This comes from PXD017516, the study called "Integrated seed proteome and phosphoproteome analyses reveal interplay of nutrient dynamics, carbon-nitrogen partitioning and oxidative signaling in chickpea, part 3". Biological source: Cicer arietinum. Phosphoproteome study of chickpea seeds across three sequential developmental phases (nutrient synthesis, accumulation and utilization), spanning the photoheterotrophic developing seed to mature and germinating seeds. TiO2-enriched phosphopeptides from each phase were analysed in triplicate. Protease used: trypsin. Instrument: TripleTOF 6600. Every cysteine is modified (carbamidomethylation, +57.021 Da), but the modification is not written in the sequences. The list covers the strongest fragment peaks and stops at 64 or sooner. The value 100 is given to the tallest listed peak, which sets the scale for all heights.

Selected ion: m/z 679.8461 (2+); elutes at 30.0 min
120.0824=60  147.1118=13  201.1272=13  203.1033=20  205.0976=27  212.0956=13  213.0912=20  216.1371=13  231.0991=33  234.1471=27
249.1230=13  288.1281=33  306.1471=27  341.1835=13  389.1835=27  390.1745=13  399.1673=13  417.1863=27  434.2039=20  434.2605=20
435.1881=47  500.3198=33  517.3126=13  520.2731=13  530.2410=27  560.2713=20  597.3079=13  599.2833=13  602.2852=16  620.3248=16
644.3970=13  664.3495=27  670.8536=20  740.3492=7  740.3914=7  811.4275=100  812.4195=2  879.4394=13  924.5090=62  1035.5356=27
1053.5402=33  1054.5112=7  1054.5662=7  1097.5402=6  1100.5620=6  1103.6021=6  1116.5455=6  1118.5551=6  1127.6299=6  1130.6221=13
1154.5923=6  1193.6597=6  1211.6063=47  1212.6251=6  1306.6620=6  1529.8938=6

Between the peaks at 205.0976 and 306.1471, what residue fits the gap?
The match is threonine (T): gap 101.0495, residue mass 101.0477.

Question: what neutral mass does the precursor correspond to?
1357.678 Da, the result of (m/z minus 1.00728) times 2.

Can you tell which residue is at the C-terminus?
K (lysine).

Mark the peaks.
m/z 120.08: Imm-F
m/z 147.11: y1
m/z 203.10: int. TE-CO
m/z 205.10: b2
m/z 216.14: y2-H2O
m/z 231.10: int. TE
m/z 234.15: y2
m/z 249.12: int. FT
m/z 306.15: b3
m/z 434.26: y4
m/z 435.19: b4
m/z 597.31: y11-H2O 2+
m/z 664.35: y6
m/z 670.85: precursor-H2O 2+
m/z 811.43: y7
m/z 924.51: y8
m/z 1035.54: y9-H2O
m/z 1053.54: y9
m/z 1154.59: y10
m/z 1211.61: y11

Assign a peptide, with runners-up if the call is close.
FGTEIFTETVSK 99%

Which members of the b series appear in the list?
b2, b3 and b4.

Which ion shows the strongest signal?
The m/z 811.4275 peak is y7, meaning the last 7 residues (FTETVSK), charge 1+.